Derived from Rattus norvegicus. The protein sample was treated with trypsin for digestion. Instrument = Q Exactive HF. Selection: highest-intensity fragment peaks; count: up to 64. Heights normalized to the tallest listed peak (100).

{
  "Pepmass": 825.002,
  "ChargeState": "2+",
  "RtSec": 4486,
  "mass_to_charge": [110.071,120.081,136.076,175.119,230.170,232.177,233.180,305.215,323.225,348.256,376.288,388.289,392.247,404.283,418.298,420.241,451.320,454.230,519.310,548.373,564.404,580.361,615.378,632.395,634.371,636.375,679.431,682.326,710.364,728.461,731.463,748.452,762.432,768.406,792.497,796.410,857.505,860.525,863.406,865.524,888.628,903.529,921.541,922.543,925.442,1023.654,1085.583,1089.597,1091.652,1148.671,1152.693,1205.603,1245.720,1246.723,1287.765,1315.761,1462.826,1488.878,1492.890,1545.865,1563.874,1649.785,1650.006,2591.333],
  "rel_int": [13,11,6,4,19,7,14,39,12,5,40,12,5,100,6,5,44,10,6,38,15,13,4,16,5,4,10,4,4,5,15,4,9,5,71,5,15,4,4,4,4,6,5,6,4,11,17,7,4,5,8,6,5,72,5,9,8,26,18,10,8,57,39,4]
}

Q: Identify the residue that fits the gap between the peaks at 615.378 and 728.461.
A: Delta = 113.083; match: leucine or isoleucine (L/I) (residue mass 113.084).

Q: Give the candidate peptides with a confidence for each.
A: [TMTpro]-VPGGIEPMLK[TMTpro] (very high, 99%)

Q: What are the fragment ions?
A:
451.320 y1
564.404 y2
792.497 y4
921.541 y5
1091.652 y7
1148.671 y8
1245.720 y9
404.283 b1
615.378 b4
728.461 b5
857.505 b6
903.529 y5-18
376.288 a1
454.230 PGGIE internal
305.215 cleaved tag
922.543 y5 isotope

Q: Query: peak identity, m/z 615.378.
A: At m/z 615.378 the ion is b4, which denotes the first 4 residues (VPGG), charge 1+.

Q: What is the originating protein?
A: Cullin-5 (Cul5, Q9JJ31), residues 303 to 312.